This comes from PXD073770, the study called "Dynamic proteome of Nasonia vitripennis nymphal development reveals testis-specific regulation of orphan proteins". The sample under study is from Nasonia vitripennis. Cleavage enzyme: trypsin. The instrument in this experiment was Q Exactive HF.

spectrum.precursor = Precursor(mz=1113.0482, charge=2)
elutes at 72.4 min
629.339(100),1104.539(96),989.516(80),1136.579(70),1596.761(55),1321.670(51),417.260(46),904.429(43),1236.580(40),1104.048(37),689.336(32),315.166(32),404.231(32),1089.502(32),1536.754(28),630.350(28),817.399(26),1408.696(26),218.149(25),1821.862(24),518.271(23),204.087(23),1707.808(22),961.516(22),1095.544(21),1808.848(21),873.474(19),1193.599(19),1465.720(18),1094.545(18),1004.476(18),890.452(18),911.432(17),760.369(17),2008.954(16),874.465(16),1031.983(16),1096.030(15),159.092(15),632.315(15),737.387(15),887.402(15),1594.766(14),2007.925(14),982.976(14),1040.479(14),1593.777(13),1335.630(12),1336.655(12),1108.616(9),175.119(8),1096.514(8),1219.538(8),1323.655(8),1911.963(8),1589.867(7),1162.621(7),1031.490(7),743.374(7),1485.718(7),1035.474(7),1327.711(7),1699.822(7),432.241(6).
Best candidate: LFRPDNFVFGQSGAGNNWAK, weak; IFRPDNFVFGQSGAGNNWAK, weak
Neutral mass: 2224.082 Da
Assigned peaks for the first candidate: y2 at 218.149; y3 at 404.231; y4 at 518.271; y5 at 632.315; y6 at 689.336; y7 at 760.369; y8 at 817.399; y9 at 904.429; y11 at 1089.502; y12 at 1236.580; y13 at 1335.630; y15 at 1596.761; y17 at 1808.848; y18²⁺ at 982.976; b3 at 417.260; b5 at 629.339; b6 at 743.374; b7 at 890.452; b8 at 989.516; b9 at 1136.579; b10 at 1193.599; b11 at 1321.670; b12 at 1408.696; b13 at 1465.720; b14 at 1536.754; b15 at 1593.777; b16 at 1707.808; b17 at 1821.862; b17²⁺ at 911.432; b18 at 2007.925; b18²⁺ at 1004.476; y9-NH3 at 887.402; y12-NH3 at 1219.538; b19-NH3²⁺ at 1031.490; a8 at 961.516; p-H2O²⁺ at 1104.048; p-NH3²⁺ at 1104.539; immonium W at 159.092; b19-NH3²⁺ 13C at 1031.983; b15 13C at 1594.766